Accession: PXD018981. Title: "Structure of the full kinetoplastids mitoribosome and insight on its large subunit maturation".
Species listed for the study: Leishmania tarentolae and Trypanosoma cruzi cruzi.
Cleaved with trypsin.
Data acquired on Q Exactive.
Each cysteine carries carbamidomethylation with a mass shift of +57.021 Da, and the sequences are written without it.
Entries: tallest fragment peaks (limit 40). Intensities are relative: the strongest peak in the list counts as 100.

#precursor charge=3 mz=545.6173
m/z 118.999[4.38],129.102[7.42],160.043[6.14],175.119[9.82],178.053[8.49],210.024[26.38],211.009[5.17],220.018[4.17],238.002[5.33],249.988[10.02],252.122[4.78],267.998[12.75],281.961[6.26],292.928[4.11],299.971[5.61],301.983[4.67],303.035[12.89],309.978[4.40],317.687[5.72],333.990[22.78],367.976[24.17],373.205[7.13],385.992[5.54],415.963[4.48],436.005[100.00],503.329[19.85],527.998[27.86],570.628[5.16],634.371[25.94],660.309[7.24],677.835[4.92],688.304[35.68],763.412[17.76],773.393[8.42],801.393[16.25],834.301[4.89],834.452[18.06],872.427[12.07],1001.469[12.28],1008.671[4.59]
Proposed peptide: MEREAALAEMSKLR
Assignment confidence: 90%
PTMs: none
Theoretical neutral mass: 1633.8280 Da
Error: +1.3 ppm
Intensity explained: 37%
Bonds covered: 6 of 13
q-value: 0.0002
Measured neutral mass: 1633.830 Da
Fragment assignments:
m/z 118.999[4.38] = ?,129.102[7.42] = ?,160.043[6.14] = ?,175.119[9.82] = y(1),178.053[8.49] = ?,210.024[26.38] = ?,211.009[5.17] = ?,220.018[4.17] = ?,238.002[5.33] = ?,249.988[10.02] = ?,252.122[4.78] = ?,267.998[12.75] = ?,281.961[6.26] = ?,292.928[4.11] = ?,299.971[5.61] = ?,301.983[4.67] = ?,303.035[12.89] = ?,309.978[4.40] = ?,317.687[5.72] = y(5)^2,333.990[22.78] = ?,367.976[24.17] = ?,373.205[7.13] = y(6)-18^2,385.992[5.54] = ?,415.963[4.48] = ?,436.005[100.00] = ?,503.329[19.85] = y(4),527.998[27.86] = ?,570.628[5.16] = ?,634.371[25.94] = y(5),660.309[7.24] = a(6),677.835[4.92] = ?,688.304[35.68] = b(6),763.412[17.76] = y(6),773.393[8.42] = a(7),801.393[16.25] = b(7),834.301[4.89] = ?,834.452[18.06] = y(7),872.427[12.07] = b(8),1001.469[12.28] = b(9),1008.671[4.59] = ?